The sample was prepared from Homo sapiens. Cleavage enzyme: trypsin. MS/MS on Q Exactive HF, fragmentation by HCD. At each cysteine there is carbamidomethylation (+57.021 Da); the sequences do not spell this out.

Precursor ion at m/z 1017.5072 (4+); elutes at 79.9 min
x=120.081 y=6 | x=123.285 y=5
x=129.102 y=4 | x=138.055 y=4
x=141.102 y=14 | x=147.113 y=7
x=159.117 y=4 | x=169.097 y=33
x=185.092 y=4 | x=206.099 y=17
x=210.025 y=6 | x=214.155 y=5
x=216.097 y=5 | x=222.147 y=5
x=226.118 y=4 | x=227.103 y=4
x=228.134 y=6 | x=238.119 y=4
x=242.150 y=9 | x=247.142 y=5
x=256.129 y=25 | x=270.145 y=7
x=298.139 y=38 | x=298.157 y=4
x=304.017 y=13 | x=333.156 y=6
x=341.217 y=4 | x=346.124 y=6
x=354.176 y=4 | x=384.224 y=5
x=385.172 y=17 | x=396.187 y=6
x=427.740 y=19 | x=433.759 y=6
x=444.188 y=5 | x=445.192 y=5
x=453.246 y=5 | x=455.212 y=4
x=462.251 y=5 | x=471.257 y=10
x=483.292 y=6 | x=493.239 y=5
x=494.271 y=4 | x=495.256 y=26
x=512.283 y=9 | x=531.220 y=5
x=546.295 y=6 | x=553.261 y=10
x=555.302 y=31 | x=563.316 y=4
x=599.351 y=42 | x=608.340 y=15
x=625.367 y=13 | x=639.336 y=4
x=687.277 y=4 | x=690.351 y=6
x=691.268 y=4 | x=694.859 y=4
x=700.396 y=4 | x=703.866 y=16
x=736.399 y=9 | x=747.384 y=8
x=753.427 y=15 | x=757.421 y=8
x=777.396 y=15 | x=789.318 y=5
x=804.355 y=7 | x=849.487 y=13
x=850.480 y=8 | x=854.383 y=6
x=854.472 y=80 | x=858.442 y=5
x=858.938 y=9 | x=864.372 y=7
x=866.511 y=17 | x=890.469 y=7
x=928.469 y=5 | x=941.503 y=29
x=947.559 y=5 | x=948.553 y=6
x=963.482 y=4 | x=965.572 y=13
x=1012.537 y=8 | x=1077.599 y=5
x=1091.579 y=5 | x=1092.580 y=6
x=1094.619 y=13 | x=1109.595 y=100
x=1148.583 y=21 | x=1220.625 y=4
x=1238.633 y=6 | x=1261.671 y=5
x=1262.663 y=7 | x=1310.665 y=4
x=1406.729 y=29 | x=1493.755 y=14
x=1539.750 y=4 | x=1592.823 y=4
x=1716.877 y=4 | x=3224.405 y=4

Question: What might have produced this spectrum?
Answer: QIGNVLQIVESCSQLQGFQSEEVSPAEPASPGTPQQVK (99%)

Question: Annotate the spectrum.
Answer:
120.081 → Imm-F
129.102 → y1-H2O
141.102 → internal-PA-CO
147.113 → y1
169.097 → internal-PA
185.092 → internal-SP
214.155 → a2
216.097 → internal-SQ
226.118 → internal-PQ
227.103 → internal-EP
228.134 → internal-QV
238.119 → internal-SPA-H2O
242.150 → b2
256.129 → internal-SPA
298.139 → internal-PAE
333.156 → internal-QGF
341.217 → internal-VLQ
346.124 → internal-SEE
354.176 → internal-PQQ
384.224 → internal-IGNV
385.172 → internal-SPAE
396.187 → b4-NH3
427.740 → y8^2+
445.192 → internal-SEEV
453.246 → internal-PQQV
462.251 → y9-H2O^2+
471.257 → y9^2+
494.271 → b5-H2O
495.256 → b5-NH3
512.283 → b5
546.295 → y11-H2O^2+
553.261 → internal-PAEPAS
555.302 → y11^2+
599.351 → y5
608.340 → b6-NH3
625.367 → b6
694.859 → y14-H2O^2+
700.396 → y6
703.866 → y14^2+
736.399 → b7-NH3
747.384 → y15^2+
753.427 → b7
757.421 → y7
849.487 → b8-NH3
854.472 → y8
866.511 → b8
941.503 → y9
947.559 → b9-H2O
948.553 → b9-NH3
965.572 → b9
1012.537 → y10
1077.599 → b10-NH3
1091.579 → y11-H2O
1092.580 → y11-H2O isotope
1094.619 → b10
1109.595 → y11
1220.625 → y12-H2O
1238.633 → y12
1406.729 → y14
1493.755 → y15
1539.750 → b14-NH3
1592.823 → y16